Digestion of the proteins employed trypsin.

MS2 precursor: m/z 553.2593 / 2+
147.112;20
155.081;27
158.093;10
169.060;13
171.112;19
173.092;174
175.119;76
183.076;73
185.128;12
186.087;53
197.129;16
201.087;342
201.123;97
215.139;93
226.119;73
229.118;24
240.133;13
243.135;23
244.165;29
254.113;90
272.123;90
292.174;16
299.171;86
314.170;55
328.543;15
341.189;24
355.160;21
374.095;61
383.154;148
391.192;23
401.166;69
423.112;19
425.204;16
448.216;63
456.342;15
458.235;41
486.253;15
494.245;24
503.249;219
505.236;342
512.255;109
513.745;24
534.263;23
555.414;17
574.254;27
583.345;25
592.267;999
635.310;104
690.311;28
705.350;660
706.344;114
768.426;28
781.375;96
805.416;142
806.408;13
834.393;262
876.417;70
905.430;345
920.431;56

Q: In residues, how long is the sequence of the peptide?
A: Length: 11 residues.

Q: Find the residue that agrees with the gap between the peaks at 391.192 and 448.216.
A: The peaks are 57.024 apart, matching glycine (G) with residue mass 57.021.

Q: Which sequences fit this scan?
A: EAAELSGGSER 0.99

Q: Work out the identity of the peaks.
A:
* 158.09 = y1-NH3
* 173.09 = a2
* 175.12 = y1
* 183.08 = b2-H2O
* 201.09 = b2
* 201.12 = internal-LS
* 215.14 = internal-EL-CO
* 243.14 = internal-EL
* 254.11 = b3-H2O
* 272.12 = b3
* 314.17 = internal-AEL
* 383.15 = b4-H2O
* 391.19 = y3
* 401.17 = b4
* 448.22 = y4
* 505.24 = y5
* 574.25 = y6-H2O
* 592.27 = y6
* 705.35 = y7
* 834.39 = y8
* 905.43 = y9

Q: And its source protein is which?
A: LOW protein: zinc finger CCCH domain protein (AXX17_At5g52390, A0A178UDP8), residues 481 to 491; it is shared, with other genes numbering 1.

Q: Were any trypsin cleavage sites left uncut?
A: None present.